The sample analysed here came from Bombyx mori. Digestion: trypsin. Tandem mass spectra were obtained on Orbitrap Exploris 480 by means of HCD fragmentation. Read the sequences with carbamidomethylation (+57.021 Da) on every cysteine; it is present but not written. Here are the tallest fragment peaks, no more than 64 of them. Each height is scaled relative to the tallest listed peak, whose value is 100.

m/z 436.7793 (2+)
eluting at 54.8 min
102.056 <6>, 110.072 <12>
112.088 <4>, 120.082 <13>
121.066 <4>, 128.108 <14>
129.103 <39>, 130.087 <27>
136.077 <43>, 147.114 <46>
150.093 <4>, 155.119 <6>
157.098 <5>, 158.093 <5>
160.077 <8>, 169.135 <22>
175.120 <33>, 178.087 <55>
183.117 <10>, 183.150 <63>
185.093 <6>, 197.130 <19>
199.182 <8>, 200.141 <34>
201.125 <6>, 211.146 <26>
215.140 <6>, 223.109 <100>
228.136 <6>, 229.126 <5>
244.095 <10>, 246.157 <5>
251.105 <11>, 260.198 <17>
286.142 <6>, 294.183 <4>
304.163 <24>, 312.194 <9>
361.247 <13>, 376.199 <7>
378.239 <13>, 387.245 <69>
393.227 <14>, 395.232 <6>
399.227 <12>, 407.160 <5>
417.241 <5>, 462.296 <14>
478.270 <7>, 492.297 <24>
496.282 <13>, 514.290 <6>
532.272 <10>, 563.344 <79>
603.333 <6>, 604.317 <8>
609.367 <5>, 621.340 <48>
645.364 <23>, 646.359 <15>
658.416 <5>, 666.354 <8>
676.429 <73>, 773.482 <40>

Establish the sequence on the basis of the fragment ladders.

For precursor m/z 436.7793 and charge 2+: neutral mass 871.544 Da.

y series, reading in from the C-terminus, initial value water plus a proton (19.018):
y1 147.114: +128.096 = K
y2 260.198: +113.084 = L/I
y3 361.247: +101.049 = T
y4 462.296: +101.049 = T
y5 563.344: +101.048 = T
y6 676.429: +113.085 = L/I
y7 773.482: +97.053 = P
Step from the final y ion to the whole peptide (MH+): 99.07 = V

Peptide matched to the spectrum: VPLTTTLK, computed mass 871.538 Da. Note that the steps do not separate L from I.

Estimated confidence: 99%
Labelled peaks:
563.344  y5
676.429  y6
387.245  y7²⁺
147.114  y1
773.482  y7
129.103  y1-H2O
130.087  y1-NH3
169.135  a2
197.130  b2
260.198  y2
462.296  y4
378.239  y7-H2O²⁺
361.247  y3
312.194  internal PLT
514.290  internal PLTTT
658.416  y6-H2O
417.241  internal LTTT
294.183  internal PLT-H2O